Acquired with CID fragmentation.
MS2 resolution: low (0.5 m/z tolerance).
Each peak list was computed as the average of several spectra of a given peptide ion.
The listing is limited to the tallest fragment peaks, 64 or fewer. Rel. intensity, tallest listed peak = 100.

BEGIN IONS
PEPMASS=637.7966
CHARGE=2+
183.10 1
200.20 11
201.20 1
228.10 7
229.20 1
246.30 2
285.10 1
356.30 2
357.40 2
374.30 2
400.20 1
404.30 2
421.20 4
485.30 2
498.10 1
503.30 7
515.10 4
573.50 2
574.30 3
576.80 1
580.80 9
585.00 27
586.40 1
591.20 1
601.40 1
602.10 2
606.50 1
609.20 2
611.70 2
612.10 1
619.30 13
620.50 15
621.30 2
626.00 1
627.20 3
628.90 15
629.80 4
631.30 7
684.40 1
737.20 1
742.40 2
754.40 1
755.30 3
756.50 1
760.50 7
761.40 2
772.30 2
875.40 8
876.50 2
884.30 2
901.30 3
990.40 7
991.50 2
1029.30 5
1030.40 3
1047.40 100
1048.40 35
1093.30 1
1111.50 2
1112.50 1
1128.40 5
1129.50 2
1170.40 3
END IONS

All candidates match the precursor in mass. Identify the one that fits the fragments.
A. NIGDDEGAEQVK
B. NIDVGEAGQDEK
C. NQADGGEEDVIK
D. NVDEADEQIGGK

The answer is A. Count the b and y ions that match: 18 for A, 6 for B, 2 for C and 5 for D.

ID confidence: 99%
Matched peaks: 200.20 [a2]; 374.30 [y3]; 503.30 [y4]; 515.10 [b5]; 574.30 [y5]; 580.80 [y11^2]; 627.20 [b6-NH3]; 628.90 [precursor-H2O^2]; 631.30 [y6]; 755.30 [b8-NH3]; 772.30 [b8]; 875.40 [y8]; 876.50 [y8 iso1]; 901.30 [b9]; 990.40 [y9]; 991.50 [y9 iso1]; 1029.30 [b10]; 1047.40 [y10]; 1048.40 [y10 iso1]; 1111.50 [b11-NH3]; 1112.50 [b11-NH3 iso1]; 1128.40 [b11]; 1129.50 [b11 iso1]